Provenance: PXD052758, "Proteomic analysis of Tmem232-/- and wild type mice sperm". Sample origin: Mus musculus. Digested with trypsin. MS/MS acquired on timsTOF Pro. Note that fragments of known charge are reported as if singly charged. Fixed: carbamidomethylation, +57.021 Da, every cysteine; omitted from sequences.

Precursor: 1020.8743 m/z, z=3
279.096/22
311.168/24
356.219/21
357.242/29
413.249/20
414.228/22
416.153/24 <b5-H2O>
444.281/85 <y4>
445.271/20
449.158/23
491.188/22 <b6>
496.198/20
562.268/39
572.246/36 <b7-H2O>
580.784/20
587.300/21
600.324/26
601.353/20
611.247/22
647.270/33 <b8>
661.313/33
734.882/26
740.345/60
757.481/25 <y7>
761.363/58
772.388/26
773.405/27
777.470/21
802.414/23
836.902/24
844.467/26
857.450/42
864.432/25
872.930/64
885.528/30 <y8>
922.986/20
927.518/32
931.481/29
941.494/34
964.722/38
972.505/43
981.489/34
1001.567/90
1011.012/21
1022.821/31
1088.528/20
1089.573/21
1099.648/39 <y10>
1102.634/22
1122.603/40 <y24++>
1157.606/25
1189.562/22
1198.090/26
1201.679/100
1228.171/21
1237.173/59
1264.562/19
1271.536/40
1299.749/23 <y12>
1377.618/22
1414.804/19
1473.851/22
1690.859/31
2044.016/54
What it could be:
#1 GSMGTGVGLGGFGGAGVGGITAVTVN[+0.9840]QSLLSPLK (confidence 0.55)